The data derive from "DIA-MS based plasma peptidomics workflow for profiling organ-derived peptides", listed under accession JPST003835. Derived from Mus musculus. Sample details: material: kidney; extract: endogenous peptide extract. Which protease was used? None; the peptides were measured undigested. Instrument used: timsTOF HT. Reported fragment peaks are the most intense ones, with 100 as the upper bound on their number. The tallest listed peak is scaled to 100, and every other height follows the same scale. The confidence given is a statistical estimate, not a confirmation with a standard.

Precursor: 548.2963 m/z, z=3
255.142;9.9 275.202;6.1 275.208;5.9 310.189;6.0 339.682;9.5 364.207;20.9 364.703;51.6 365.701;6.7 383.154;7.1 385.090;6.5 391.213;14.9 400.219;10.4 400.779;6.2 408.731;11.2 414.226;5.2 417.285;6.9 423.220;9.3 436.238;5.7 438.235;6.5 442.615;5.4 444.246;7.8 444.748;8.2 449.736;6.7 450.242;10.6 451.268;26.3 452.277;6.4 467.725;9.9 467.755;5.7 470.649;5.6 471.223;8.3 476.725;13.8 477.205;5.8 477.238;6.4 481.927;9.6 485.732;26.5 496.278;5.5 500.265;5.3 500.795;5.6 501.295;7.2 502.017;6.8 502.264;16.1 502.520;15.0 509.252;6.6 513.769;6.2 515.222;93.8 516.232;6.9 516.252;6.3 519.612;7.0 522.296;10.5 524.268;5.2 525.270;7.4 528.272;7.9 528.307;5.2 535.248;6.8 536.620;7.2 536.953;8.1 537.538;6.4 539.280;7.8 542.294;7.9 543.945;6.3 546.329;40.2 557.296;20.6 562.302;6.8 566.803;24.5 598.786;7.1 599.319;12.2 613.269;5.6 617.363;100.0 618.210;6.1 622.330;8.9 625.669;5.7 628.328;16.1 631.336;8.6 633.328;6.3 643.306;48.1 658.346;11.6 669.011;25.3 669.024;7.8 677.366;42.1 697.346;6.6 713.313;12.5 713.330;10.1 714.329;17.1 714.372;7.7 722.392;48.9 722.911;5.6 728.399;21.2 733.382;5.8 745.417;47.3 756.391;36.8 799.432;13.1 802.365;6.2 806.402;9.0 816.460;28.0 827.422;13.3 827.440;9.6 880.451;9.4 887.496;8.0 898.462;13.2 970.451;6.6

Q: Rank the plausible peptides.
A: AQKEADLAAQAEAAKK
ID confidence: very strong, 99%

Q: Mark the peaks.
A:
275.208	y2
310.189	b3-H2O
364.207	y7-H2O++
364.703	y7-NH3++
400.219	y8-NH3++
408.731	y8++
417.285	y4
444.246	y9++
444.748	y9++ iso1
449.736	b9++
500.795	y10++
513.769	b10++
528.272	b5
528.307	y5-H2O
542.294	precursor-H2O+++
546.329	y5
617.363	y6
643.306	b6
658.346	y13++
722.392	y14++
728.399	y7-NH3
745.417	y7
756.391	b7
799.432	y8-NH3
816.460	y8
827.422	b8
880.451	b9-H2O
887.496	y9
898.462	b9

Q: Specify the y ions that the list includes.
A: y2, y4, y5, y6, y7, y8, y9, y10, y13 and y14.